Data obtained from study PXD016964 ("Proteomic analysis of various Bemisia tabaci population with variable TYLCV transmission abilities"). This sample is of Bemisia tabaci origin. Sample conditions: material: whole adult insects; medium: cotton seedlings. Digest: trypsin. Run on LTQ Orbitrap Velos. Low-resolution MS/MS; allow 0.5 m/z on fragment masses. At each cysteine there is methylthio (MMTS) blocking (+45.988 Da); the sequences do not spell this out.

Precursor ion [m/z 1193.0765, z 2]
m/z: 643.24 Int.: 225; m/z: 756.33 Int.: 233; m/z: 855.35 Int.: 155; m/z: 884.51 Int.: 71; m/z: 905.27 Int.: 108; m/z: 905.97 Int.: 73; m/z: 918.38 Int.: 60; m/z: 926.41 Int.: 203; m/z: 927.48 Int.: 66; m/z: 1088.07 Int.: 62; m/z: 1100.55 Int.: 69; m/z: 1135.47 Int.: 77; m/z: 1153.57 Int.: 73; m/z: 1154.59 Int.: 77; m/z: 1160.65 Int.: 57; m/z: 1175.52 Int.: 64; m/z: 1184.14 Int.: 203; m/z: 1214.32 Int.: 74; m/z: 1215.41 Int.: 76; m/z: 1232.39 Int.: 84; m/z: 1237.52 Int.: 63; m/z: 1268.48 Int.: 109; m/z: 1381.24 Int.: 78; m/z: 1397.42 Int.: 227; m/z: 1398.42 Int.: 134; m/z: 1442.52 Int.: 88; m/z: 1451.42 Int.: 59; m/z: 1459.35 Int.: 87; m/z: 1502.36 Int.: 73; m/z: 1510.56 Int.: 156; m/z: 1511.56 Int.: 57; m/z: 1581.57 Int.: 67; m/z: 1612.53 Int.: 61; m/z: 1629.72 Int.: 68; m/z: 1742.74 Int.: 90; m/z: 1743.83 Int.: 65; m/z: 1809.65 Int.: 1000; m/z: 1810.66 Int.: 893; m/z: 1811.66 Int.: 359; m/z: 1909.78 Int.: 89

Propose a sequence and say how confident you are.
QGQYVPMAIEDQVAVIYCGVR
Certainty: 99%

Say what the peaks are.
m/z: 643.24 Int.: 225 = y5; m/z: 756.33 Int.: 233 = y6; m/z: 855.35 Int.: 155 = y7; m/z: 884.51 Int.: 71 = n/a; m/z: 905.27 Int.: 108 = y16^2; m/z: 905.97 Int.: 73 = n/a; m/z: 918.38 Int.: 60 = n/a; m/z: 926.41 Int.: 203 = y8; m/z: 927.48 Int.: 66 = y8 iso1; m/z: 1088.07 Int.: 62 = n/a; m/z: 1100.55 Int.: 69 = n/a; m/z: 1135.47 Int.: 77 = y10-18; m/z: 1153.57 Int.: 73 = y10; m/z: 1154.59 Int.: 77 = n/a; m/z: 1160.65 Int.: 57 = n/a; m/z: 1175.52 Int.: 64 = n/a; m/z: 1184.14 Int.: 203 = precursor-18^2; m/z: 1214.32 Int.: 74 = b11-18; m/z: 1215.41 Int.: 76 = b11-17; m/z: 1232.39 Int.: 84 = b11; m/z: 1237.52 Int.: 63 = n/a; m/z: 1268.48 Int.: 109 = y11; m/z: 1381.24 Int.: 78 = n/a; m/z: 1397.42 Int.: 227 = y12; m/z: 1398.42 Int.: 134 = y12 iso1; m/z: 1442.52 Int.: 88 = b13-17; m/z: 1451.42 Int.: 59 = n/a; m/z: 1459.35 Int.: 87 = b13; m/z: 1502.36 Int.: 73 = n/a; m/z: 1510.56 Int.: 156 = y13; m/z: 1511.56 Int.: 57 = y13 iso1; m/z: 1581.57 Int.: 67 = y14; m/z: 1612.53 Int.: 61 = b15-17; m/z: 1629.72 Int.: 68 = b15; m/z: 1742.74 Int.: 90 = b16; m/z: 1743.83 Int.: 65 = b16 iso1; m/z: 1809.65 Int.: 1000 = y16; m/z: 1810.66 Int.: 893 = y16 iso1; m/z: 1811.66 Int.: 359 = n/a; m/z: 1909.78 Int.: 89 = n/a

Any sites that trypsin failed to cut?
Count: 0.